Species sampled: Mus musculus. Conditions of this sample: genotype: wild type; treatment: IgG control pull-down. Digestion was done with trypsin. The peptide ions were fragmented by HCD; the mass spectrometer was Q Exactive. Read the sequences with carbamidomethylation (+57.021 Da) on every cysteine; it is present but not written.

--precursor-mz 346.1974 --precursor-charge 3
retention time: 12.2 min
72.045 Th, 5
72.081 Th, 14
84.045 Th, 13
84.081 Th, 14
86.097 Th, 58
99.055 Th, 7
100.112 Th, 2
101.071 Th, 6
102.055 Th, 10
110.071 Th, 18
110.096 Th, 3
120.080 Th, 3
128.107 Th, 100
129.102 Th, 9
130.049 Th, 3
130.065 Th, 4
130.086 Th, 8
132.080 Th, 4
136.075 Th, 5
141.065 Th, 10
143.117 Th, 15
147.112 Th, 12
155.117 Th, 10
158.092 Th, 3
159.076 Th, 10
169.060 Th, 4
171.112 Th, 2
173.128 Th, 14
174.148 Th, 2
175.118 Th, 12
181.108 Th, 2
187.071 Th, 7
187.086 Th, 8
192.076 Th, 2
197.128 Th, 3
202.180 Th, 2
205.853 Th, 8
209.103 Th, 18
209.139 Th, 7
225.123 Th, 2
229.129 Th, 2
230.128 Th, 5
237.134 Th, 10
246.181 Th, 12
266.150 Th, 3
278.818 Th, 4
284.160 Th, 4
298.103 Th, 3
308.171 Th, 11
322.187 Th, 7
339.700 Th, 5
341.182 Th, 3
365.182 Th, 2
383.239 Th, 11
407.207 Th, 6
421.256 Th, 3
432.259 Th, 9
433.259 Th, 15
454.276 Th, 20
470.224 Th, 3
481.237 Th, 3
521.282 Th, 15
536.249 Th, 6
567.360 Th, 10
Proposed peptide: (ac)-LQGEIAHVK
Chance of being right: 0.90
Modifications: acetylation on the N-terminus
Molecular formula: C46H77N13O14
Precursor error: -0.9 ppm
Explained intensity: 67%
Protein match: Keratin, type II cytoskeletal 2 epidermal (KRT2, P35908)
Protein's organism: Homo sapiens
Neutral mass: 1035.570 Da
Fragment assignments:
ion	m/z
y1	147.112
y2	246.181
y3	383.239
y4	454.276
y5	567.360
b2	284.160
b3	341.182
b4	470.224
y1-H2O	129.102
y1-NH3	130.086
y6-H2O++	339.700
b2-H2O	266.150
a1	128.107
int GE-CO	159.076
int GE-H2O	169.060
int AH-CO	181.108
int GE	187.071
int AH	209.103
int HV-CO	209.139
int HV	237.134
int AHV	308.171
int IAH	322.187
int IAHV	421.256
immonium V	72.081
immonium E-H2O	84.045
immonium K-NH3	84.081
immonium L/I	86.097
immonium Q	101.071
immonium E	102.055
immonium H	110.071